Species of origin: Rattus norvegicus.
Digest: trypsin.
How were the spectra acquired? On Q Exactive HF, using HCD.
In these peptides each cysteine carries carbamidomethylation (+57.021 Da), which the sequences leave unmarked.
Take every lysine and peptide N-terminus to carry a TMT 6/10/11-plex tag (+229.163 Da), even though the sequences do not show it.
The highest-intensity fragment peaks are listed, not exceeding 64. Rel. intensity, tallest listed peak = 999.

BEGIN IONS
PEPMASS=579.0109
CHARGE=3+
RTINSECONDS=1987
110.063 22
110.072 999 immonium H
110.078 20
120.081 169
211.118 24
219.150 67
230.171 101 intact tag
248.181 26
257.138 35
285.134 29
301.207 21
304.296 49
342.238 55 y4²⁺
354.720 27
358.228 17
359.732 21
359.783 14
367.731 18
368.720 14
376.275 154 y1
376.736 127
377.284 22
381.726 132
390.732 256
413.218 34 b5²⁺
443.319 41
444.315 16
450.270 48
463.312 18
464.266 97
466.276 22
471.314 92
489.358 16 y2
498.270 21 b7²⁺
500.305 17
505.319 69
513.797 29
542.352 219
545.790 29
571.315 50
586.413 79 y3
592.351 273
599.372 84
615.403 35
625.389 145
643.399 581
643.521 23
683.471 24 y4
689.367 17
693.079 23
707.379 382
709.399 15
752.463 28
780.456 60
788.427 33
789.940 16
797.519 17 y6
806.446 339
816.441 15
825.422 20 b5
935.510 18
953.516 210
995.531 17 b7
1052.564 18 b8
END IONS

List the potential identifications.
{"LHSEELGGPPLK": "near certain"}
Likely co-fragmented peptide: AGIATHFVDSEK (3+), giving b2 358.228, b3 471.314, y2 505.319, b4 542.352, y3 592.351, b5 643.399, y4 707.379, b6 780.456, y5 806.446, y6 953.516